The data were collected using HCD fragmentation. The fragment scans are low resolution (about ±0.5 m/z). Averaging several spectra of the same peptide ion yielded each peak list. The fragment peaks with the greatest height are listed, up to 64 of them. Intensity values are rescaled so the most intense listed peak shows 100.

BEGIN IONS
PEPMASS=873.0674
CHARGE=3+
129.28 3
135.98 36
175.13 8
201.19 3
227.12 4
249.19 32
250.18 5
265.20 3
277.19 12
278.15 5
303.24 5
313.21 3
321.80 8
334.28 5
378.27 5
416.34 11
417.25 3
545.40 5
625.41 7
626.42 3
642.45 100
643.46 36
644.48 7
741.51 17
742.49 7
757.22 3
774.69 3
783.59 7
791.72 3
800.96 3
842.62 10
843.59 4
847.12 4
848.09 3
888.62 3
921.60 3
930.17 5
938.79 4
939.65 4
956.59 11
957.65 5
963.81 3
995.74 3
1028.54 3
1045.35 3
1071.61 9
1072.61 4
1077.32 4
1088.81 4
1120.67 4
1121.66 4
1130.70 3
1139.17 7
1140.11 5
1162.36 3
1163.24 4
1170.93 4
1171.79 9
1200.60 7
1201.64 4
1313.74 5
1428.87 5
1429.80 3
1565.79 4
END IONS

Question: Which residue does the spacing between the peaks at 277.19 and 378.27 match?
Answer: Here the gap is 101.08, a match for threonine (T) with its residue mass of 101.05.

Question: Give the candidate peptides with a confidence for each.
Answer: LYTSYNYM(ox)HDLEDNTVPEIQR
Certainty: 0.99
Competing matches: -

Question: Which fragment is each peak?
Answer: Imm-Y = 135.98 | y1 = 175.13 | a2 = 249.19 | b2 = 277.19 | y2 = 303.24 | y5++ = 321.80 | b3 = 378.27 | y3 = 416.34 | y3 iso1 = 417.25 | y4 = 545.40 | y5-NH3 = 625.41 | y5-NH3 iso1 = 626.42 | y5 = 642.45 | y5 iso1 = 643.46 | y6 = 741.51 | y13++ = 783.59 | y7 = 842.62 | y7 iso1 = 843.59 | y8 = 956.59 | y8 iso1 = 957.65 | y16++ = 995.74 | y9 = 1071.61 | y9 iso1 = 1072.61 | y18++ = 1120.67 | y10 = 1200.60 | y10 iso1 = 1201.64 | y11 = 1313.74 | y12 = 1428.87 | y12 iso1 = 1429.80 | y13 = 1565.79

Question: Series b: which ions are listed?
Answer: b2 and b3.

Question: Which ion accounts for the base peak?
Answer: The signal at m/z 642.45 is annotated y5: the last 5 residues (PEIQR), charge 1+.